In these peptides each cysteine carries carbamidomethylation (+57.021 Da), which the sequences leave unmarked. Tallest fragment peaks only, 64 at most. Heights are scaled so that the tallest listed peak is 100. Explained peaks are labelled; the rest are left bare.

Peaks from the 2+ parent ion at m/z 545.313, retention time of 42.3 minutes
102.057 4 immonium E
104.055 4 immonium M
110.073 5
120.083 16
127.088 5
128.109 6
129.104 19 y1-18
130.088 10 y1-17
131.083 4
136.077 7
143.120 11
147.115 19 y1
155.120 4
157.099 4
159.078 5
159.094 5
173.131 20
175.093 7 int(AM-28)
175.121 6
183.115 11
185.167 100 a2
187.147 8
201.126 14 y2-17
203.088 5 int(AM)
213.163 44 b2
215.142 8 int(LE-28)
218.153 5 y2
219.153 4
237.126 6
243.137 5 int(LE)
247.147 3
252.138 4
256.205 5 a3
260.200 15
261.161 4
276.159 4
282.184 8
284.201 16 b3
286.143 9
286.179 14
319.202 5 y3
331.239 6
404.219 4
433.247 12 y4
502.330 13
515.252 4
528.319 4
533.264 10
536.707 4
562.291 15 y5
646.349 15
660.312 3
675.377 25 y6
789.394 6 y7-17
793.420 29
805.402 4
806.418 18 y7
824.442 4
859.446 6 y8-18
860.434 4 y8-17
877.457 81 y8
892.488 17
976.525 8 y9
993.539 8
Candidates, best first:
  LVAMLENTAK, 90%
Molecular formula: C47H84N12O15S
Monoisotopic mass: 1088.5900 Da
Share of listed intensity explained: 59%
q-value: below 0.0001
Species: Carnobacterium divergens
Measured neutral mass: 1088.611 Da
Order not fixed by the main ion series: none

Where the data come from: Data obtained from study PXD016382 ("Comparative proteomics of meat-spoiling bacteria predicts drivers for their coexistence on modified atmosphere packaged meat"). Conditions of this sample: material: bacterial cells; medium: meat simulation medium; time: exponential growth phase. The protease used was trypsin. Spectra were acquired by HCD fragmentation; the instrument was Q Exactive HF-X.